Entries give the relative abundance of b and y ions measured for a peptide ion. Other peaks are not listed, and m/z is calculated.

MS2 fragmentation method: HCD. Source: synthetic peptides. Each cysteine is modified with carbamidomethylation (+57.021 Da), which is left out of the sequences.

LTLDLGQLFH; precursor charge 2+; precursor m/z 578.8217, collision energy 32
[156.077,55] "y1+"
[215.139,84] "b2+"
[303.145,52] "y2+"
[416.229,33] "y3+"
[443.250,22] "b4+"
[544.288,6] "y4+"
[601.309,78] "y5+"
[714.393,65] "y6+"
[829.420,100] "y7+"
[942.504,81] "y8+"
[1043.552,33] "y9+"

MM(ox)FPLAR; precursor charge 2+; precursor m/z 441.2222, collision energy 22
[175.119,3] "y1+"
[246.156,2] "y2+"
[279.083,54] "b2+"
[302.184,3] "y5++"
[359.240,2] "y3+"
[375.702,15] "y6++"
[426.152,17] "b3+"
[456.293,58] "y4+"
[603.361,100] "y5+"
[750.397,18] "y6+"

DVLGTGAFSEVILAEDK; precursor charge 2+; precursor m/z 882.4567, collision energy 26
[147.113,4] "y1+"
[215.103,56] "b2+"
[262.140,19] "y2+"
[328.187,25] "b3+"
[385.208,16] "b4+"
[391.182,22] "y3+"
[462.219,43] "y4+"
[486.256,11] "b5+"
[543.277,8] "b6+"
[575.304,40] "y5+"
[614.314,16] "b7+"
[688.388,30] "y6+"
[690.356,11] "y13++"
[718.867,25] "y14++"
[761.383,9] "b8+"
[775.409,75] "y15++"
[787.456,23] "y7+"
[848.415,5] "b9+"
[916.499,30] "y8+"
[977.457,4] "b10+"
[1003.531,69] "y9+"
[1076.526,7] "b11+"
[1150.599,98] "y10+"
[1189.610,7] "b12+"
[1221.636,28] "y11+"
[1278.658,100] "y12+"
[1379.705,35] "y13+"
[1436.727,73] "y14+"
[1549.811,11] "y15+"

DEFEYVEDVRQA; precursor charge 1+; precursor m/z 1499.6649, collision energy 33
[218.114,2] "y2+"
[245.077,6] "b2+"
[374.215,5] "y3+"
[392.145,7] "b3+"
[473.283,100] "y4+"
[521.188,17] "b4+"
[588.310,12] "y5+"
[684.251,11] "b5+"
[783.320,5] "b6+"
[979.484,11] "y8+"
[1255.595,8] "y10+"
[1282.559,6] "b10+"
[1384.638,16] "y11+"

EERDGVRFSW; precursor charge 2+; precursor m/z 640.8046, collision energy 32
[205.097,31] "y1+"
[259.092,5] "b2+"
[292.129,32] "y2+"
[415.194,10] "b3+"
[421.709,26] "b7++"
[439.198,4] "y3+"
[495.244,7] "b8++"
[511.762,40] "y8++"
[530.221,30] "b4+"
[538.760,42] "b9++"
[576.283,100] "y9++"
[587.242,2] "b5+"
[595.299,11] "y4+"
[686.310,10] "b6+"
[694.367,3] "y5+"
[751.389,51] "y6+"
[866.416,22] "y7+"

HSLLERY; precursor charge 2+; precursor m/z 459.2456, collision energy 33
[182.081,5] "y1+"
[225.098,32] "b2+"
[338.182,12] "y2+"
[368.709,19] "b6++"
[451.266,3] "b4+"
[467.225,5] "y3+"
[580.309,17] "y4+"
[693.393,41] "y5+"
[780.425,100] "y6+"

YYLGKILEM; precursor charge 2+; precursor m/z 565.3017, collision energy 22
[150.058,15] "y1+"
[279.101,6] "y2+"
[327.134,56] "b2+"
[392.185,2] "y3+"
[402.238,2] "y7++"
[440.218,10] "b3+"
[483.770,2] "y8++"
[490.776,6] "b8++"
[505.269,1] "y4+"
[625.334,2] "b5+"
[633.364,2] "y5+"
[690.385,37] "y6+"
[738.419,4] "b6+"
[803.470,100] "y7+"
[851.503,14] "b7+"
[966.533,10] "y8+"
[980.545,21] "b8+"

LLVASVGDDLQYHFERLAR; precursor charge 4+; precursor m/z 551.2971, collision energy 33
[175.119,12] "y1+"
[227.175,39] "b2+"
[246.156,10] "y2+"
[326.244,7] "b3+"
[464.759,5] "y7++"
[515.341,4] "y4+"
[521.595,2] "y12+++"
[540.602,6] "y13+++"
[546.291,10] "y8++"
[573.625,4] "y14+++"
[602.636,7] "y15+++"
[610.320,12] "y9++"
[626.315,5] "y16+++"
[644.384,5] "y5+"
[666.862,24] "y10++"
[724.376,26] "y11++"
[779.899,3] "b14++"
[781.889,13] "y12++"
[791.452,7] "y6+"
[810.400,100] "y13++"
[859.934,18] "y14++"
[903.450,33] "y15++"
[928.511,4] "y7+"
[938.969,18] "y16++"

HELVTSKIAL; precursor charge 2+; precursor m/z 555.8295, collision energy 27
[132.102,44] "y1+"
[203.139,28] "y2+"
[267.109,67] "b2+"
[380.193,11] "b3+"
[398.222,11] "b7++"
[454.764,61] "b8++"
[479.261,22] "b4+"
[490.282,100] "b9++"
[531.350,6] "y5+"
[580.309,17] "b5+"
[632.398,11] "y6+"
[667.341,11] "b6+"
[731.466,11] "y7+"
[795.436,56] "b7+"
[844.550,39] "y8+"
[973.593,17] "y9+"

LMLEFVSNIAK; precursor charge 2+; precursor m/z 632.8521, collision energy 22
[147.113,7] "y1+"
[218.150,10] "y2+"
[245.132,95] "b2+"
[331.234,3] "y3+"
[358.216,26] "b3+"
[445.277,11] "y4+"
[487.258,25] "b4+"
[510.790,40] "y9++"
[532.309,35] "y5+"
[576.310,11] "y10++"
[631.377,37] "y6+"
[634.327,12] "b5+"
[733.395,10] "b6+"
[778.446,67] "y7+"
[820.427,3] "b7+"
[907.488,58] "y8+"
[934.470,1] "b8+"
[1020.572,100] "y9+"
[1047.554,4] "b9+"
[1118.591,3] "b10+"
[1151.613,7] "y10+"

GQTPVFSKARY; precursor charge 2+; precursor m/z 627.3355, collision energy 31
[182.081,3] "y1+"
[186.087,4] "b2+"
[287.135,22] "b3+"
[338.182,2] "y2+"
[384.188,4] "b4+"
[386.211,6] "y6++"
[409.219,6] "y3+"
[435.745,5] "y7++"
[483.256,3] "b5+"
[484.272,76] "y8++"
[536.799,2] "b10++"
[537.314,7] "y4+"
[624.346,22] "y5+"
[630.325,1] "b6+"
[771.415,39] "y6+"
[870.483,12] "y7+"
[967.536,100] "y8+"

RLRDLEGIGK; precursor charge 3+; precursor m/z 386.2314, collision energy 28
[147.113,20] "y1+"
[204.134,26] "y2+"
[213.650,2] "b3++"
[271.164,36] "b4++"
[317.218,2] "y3+"
[327.706,3] "b5++"
[374.240,8] "y4+"
[392.227,21] "b6++"
[420.738,100] "b7++"
[477.280,42] "b8++"
[500.793,2] "y9++"
[503.282,4] "y5+"
[505.791,91] "b9++"
[541.320,3] "b4+"
[616.366,4] "y6+"
[840.469,4] "b7+"